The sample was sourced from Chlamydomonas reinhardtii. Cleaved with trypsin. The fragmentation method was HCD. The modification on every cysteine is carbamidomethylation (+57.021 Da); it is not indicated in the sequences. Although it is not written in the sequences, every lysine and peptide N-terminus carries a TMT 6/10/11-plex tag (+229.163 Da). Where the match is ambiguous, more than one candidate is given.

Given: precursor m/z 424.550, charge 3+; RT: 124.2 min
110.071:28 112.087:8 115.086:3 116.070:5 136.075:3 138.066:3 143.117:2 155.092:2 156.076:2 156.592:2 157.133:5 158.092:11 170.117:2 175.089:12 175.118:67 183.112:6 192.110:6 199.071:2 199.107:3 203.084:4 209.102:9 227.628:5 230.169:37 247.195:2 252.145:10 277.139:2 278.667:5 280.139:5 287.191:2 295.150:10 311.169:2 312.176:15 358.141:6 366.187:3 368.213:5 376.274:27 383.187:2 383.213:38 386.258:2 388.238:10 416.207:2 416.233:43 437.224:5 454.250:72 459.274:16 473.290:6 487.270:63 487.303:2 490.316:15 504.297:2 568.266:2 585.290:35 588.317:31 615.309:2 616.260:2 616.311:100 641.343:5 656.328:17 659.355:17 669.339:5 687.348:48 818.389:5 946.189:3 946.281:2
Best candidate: GEAEAMAAHR
ID confidence: 99%
Close rivals: none found
Bond coverage: 9 of 9; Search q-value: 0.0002; Stretches of unproven order: none
Marked peaks: 110.07 immonium H; 112.09 immonium R-NH3; 156.59 y2++; 158.09 y1-NH3; 175.09 int AM-CO; 175.12 y1; 192.11 y3++; 203.08 int AM; 209.10 int AH; 227.63 y4++; 230.17 whole tag; 280.14 int AAH; 287.19 b1; 295.15 y2-NH3; 312.18 y2; 366.19 y3-NH3; 383.21 y3; 388.24 a2; 416.23 b2; 437.22 y4-NH3; 454.25 y4; 459.27 a3; 487.27 b3; 568.27 y5-NH3; 585.29 y5; 588.32 a4; 616.31 b4; 656.33 y6; 659.36 a5; 669.34 b5-H2O; 687.35 b5; 818.39 b6